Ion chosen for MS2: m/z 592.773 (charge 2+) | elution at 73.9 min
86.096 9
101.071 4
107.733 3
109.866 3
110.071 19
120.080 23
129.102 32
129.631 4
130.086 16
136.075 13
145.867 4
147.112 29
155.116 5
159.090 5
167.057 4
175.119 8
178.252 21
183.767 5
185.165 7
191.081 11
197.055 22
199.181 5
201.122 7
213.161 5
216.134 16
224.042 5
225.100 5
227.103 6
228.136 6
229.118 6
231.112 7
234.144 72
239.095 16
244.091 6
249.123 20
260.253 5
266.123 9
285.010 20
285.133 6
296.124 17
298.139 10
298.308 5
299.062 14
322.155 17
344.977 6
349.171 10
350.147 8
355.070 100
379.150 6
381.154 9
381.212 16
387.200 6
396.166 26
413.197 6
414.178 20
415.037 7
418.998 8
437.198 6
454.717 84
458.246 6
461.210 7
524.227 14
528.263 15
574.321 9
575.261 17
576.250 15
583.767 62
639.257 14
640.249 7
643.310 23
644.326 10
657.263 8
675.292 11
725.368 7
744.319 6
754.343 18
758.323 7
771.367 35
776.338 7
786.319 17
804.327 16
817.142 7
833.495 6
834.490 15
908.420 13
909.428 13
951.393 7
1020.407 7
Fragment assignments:
147.112 y1 +K
234.144 y2 +S
381.212 y3 +F
643.310 y5 +DF
322.155 y5(2+)
771.367 y6 +Q
908.420 y7 +H
454.717 y7(2+)
414.178 b3 +EFH
657.263 b5 +QD
804.327 b6 +F
951.393 b7 +F
129.102 y1-H2O
130.086 y1-NH3
216.134 y2-H2O
754.343 y6-NH3
396.166 b3-H2O
524.227 b4-H2O
639.257 b5-H2O
786.319 b6-H2O
1020.407 b8-H2O
249.123 a2
776.338 a6
583.767 prec-H2O(2+)
244.091 QD internal
266.123 HQ internal
285.133 FH internal
381.154 HQD internal
101.071 immonium Q
110.071 immonium H
120.080 immonium F
909.428 y7 M+1
Proposed peptide: EFHQDFFSK 99%
Modifications: none; Formula: C56H73N13O16; Intensity explained: 54%; Cleavages seen: 7 of 8; Neutral mass: 1183.531 Da

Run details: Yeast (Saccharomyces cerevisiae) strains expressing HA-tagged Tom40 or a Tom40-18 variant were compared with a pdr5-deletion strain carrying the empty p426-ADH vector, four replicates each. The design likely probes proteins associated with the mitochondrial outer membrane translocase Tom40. Digestion protease: trypsin. Acquired with HCD fragmentation.